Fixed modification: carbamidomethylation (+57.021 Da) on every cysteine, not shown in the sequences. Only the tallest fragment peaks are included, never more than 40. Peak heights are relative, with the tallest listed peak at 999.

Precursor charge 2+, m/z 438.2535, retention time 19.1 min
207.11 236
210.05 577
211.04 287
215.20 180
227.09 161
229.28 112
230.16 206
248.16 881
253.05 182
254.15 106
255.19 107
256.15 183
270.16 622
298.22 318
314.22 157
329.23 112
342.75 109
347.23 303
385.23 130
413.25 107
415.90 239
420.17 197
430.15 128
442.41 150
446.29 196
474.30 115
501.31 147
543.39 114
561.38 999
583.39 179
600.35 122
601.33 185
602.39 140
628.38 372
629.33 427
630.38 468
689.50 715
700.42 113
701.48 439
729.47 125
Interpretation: WKDVVTK
Reliability: secure, 99%
PTMs: none
Chemical formula: C41H66N10O11
Calculated monoisotopic mass: 874.4913 Da
Error: +1.4 ppm
Matched intensity: 44%
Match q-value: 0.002
Protein match: Ubiquitin carboxyl-terminal hydrolase 54 (USP54, Q70EL1)
Location: 330-336
Neutral mass: 874.492 Da
Order not fixed by the main ion series: none
Fragment assignments:
ion	m/z
y2 +TK	248.16
y3 +V	347.23
y4 +V	446.29
y5 +D	561.38
y6 +K	689.50
b3 +WKD	430.15
b5 +VV	628.38
b6 +T	729.47
y2-18	230.16
y3-18	329.23
b2-17	298.22
b3-17	413.25
a4	501.31
a5	600.35

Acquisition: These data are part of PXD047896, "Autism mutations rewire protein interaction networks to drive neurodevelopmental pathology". The sample analysed here came from Homo sapiens. Experimental condition: method: Orbitrap Fusion Lumos, label-free. Proteins were proteolysed with trypsin. Fragmentation = HCD. Low-resolution MS/MS; allow 0.5 m/z on fragment masses.